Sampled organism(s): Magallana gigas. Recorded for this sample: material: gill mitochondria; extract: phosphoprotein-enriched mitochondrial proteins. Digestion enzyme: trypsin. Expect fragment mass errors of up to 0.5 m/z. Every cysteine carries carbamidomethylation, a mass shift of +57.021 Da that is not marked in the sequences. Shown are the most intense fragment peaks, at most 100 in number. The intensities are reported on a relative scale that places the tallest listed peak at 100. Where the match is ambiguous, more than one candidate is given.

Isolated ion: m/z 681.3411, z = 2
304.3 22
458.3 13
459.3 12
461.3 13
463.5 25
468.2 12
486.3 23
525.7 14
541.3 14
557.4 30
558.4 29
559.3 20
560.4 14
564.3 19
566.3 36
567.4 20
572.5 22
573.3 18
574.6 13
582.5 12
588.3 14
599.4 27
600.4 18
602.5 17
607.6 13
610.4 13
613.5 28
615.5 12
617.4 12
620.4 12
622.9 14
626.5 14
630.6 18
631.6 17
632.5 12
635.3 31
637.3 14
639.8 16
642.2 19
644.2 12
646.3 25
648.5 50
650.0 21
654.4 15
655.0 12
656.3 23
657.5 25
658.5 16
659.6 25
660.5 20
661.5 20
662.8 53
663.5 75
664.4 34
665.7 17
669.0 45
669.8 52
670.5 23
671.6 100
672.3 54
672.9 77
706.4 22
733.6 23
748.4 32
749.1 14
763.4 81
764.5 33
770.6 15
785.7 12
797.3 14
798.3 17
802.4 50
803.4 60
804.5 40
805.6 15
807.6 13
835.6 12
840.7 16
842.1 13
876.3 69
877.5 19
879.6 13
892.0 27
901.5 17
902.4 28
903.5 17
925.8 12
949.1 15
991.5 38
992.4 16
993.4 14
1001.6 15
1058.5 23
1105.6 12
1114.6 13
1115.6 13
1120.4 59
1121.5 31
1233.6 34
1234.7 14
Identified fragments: y2 = 304.3; a4 = 458.3; b4-H2O = 468.2; b4 = 486.3; y4 = 564.3; b5 = 599.4; y5 = 635.3; b6 = 656.3; p-H2O++ = 672.3; y6 = 706.4; y7 = 763.4; y7 M+1 = 764.5; y8 = 876.3; y8 M+1 = 877.5; y9 = 991.5; y9 M+1 = 992.4; b10 = 1058.5; y10 = 1120.4; y10 M+1 = 1121.5; y11 = 1233.6; y11 M+1 = 1234.7
Call: KIEDLGAAMEER - 99%
Monoisotopic mass: 1360.6657 Da
Precursor mass error: +1.5 ppm
Explained intensity: 27%
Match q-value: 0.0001
Neutral mass: 1360.668 Da
Stretches of unproven order: M9-E10, E11-R12